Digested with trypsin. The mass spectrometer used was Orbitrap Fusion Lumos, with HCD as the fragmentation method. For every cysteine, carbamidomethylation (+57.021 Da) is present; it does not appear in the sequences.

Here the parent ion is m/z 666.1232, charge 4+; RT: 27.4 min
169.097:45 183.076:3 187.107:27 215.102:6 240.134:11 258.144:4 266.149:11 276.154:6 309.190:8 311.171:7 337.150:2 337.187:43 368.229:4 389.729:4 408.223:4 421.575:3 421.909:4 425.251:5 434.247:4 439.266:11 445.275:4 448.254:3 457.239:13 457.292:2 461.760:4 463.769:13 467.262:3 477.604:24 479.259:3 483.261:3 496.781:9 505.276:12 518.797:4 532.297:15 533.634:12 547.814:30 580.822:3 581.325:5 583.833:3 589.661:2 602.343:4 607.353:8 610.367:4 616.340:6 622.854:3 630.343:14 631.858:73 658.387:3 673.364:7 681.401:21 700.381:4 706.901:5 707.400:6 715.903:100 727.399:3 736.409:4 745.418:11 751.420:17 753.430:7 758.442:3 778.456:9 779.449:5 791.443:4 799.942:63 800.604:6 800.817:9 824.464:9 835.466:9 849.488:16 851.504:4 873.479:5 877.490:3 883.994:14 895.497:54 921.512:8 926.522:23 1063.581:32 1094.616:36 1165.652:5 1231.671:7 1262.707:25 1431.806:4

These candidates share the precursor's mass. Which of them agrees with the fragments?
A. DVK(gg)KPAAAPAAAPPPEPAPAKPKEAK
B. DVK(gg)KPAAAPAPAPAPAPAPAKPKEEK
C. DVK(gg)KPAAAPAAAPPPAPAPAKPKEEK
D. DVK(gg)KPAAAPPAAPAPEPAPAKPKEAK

Answer: B

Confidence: high
Peaks accounted for:
276.154,y2+
630.343,y5+
758.442,y6+
926.522,y8+
463.769,y8++
1094.616,y10+
547.814,y10++
1165.652,y11+
1262.707,y12+
631.858,y12++
421.575,y12+++
715.903,y14++
477.604,y14+++
751.420,y15++
799.942,y16++
533.634,y16+++
835.466,y17++
883.994,y18++
589.661,y18+++
849.488,y25+++
215.102,b2+
457.239,b3+
753.430,b6+
824.464,b7+
895.497,b8+
448.254,b8++
496.781,b9++
1063.581,b10+
532.297,b10++
580.822,b11++
1231.671,b12+
616.340,b12++
700.381,b14++
467.262,b14+++
258.144,y2-H2O+
622.854,y12-H2O++
706.901,y14-H2O++
707.400,y14-NH3++
791.443,y16-NH3++
877.490,b8-H2O+
187.107,a2+
169.097,PA internal
240.134,PAA internal
266.149,PAP internal
311.171,PAAA internal
337.187,APAP internal
368.229,KPAA internal
408.223,PAAAP internal
479.259,PAAAPA internal
505.276,PAPAPA internal
421.909,y12+++ 13C
581.325,b11++ 13C